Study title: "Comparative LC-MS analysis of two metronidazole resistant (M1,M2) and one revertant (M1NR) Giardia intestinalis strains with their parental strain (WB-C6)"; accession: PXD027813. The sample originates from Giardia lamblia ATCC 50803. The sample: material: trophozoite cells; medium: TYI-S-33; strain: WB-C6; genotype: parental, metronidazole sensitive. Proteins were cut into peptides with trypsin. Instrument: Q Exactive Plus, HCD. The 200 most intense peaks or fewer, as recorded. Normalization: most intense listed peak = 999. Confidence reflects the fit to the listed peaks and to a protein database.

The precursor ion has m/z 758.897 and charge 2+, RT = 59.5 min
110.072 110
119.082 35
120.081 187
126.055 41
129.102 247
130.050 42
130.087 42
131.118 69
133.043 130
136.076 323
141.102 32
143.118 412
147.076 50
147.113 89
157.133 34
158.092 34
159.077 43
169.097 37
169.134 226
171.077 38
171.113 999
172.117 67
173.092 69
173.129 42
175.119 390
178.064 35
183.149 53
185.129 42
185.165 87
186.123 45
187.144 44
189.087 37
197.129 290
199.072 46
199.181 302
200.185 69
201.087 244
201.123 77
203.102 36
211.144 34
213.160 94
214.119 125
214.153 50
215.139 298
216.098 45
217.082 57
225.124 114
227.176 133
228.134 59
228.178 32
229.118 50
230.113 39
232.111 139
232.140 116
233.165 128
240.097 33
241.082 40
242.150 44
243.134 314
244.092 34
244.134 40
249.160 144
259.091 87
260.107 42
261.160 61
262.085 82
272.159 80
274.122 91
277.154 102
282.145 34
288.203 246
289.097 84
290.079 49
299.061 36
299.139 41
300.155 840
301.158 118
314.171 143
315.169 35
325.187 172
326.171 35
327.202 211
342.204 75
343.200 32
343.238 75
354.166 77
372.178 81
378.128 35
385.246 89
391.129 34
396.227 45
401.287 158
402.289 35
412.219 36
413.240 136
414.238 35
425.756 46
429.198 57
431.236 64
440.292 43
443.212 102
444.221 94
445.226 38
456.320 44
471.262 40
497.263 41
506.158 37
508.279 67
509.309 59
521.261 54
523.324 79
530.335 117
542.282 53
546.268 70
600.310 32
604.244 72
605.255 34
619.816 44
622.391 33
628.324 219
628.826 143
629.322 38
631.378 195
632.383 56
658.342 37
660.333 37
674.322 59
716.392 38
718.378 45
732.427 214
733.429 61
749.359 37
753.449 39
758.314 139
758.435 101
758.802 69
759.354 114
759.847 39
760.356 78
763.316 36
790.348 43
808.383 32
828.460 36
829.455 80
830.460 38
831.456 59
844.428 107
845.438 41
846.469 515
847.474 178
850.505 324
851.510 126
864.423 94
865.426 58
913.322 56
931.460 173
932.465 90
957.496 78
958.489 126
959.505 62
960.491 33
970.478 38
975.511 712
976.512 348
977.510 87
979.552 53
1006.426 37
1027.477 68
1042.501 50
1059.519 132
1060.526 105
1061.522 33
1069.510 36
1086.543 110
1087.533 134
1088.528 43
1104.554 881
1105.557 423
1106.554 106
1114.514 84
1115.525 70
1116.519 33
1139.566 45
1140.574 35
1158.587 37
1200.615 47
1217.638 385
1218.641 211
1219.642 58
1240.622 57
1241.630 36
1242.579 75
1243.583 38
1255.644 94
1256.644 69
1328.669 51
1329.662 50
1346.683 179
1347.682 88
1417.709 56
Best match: VAELEENTTEIIR (very high, 99%)
PTMs: none | Elemental formula: C64H109N17O25 | Matched intensity: 54% | Protein match: Ankyrin repeat protein 3 (GL50803_004383, A8BPT7) | Residues: 348-360 | Species: Giardia intestinalis | Precursor neutral mass: 1515.779 Da
Assigned peaks: 143.118: a2; 158.092: y1-NH3; 171.113: b2; 172.117: b2 iso1; 173.092: AE-CO internal; 175.119: y1; 199.181: II-CO internal; 200.185: II-CO internal iso1; 201.087: AE internal; 203.102: TT internal; 215.139: EL-CO internal; 216.098: NT internal; 225.124: EL-H2O internal; 227.176: II internal; 228.178: II internal iso1; 241.082: EE-H2O internal; 243.134: EL internal; 244.092: EN internal; 244.134: EL internal iso1; 259.091: EE internal; 272.159: a3; 282.145: b3-H2O; 288.203: y2; 300.155: b3; 301.158: b3 iso1; 314.171: AEL internal; 354.166: ELE-H2O internal; 372.178: ELE internal; 385.246: a4; 401.287: y3; 402.289: y3 iso1; 413.240: b4; 443.212: AELE internal; 445.226: TTEI internal; 530.335: y4; 542.282: b5; 631.378: y5; 632.383: y5 iso1; 732.427: y6; 733.429: y6 iso1; 828.460: y7-H2O; 846.469: y7; 847.474: y7 iso1; 957.496: y8-H2O; 958.489: y8-NH3; 975.511: y8; 976.512: y8 iso1; 977.510: y8 iso2; 1086.543: y9-H2O; 1087.533: y9-NH3; 1088.528: y9-NH3 iso1; 1104.554: y9; 1105.557: y9 iso1; 1106.554: y9 iso2; 1200.615: y10-NH3; 1217.638: y10; 1218.641: y10 iso1; 1219.642: y10 iso2; 1328.669: y11-H2O; 1329.662: y11-H2O iso1; 1346.683: y11; 1347.682: y11 iso1; 1417.709: y12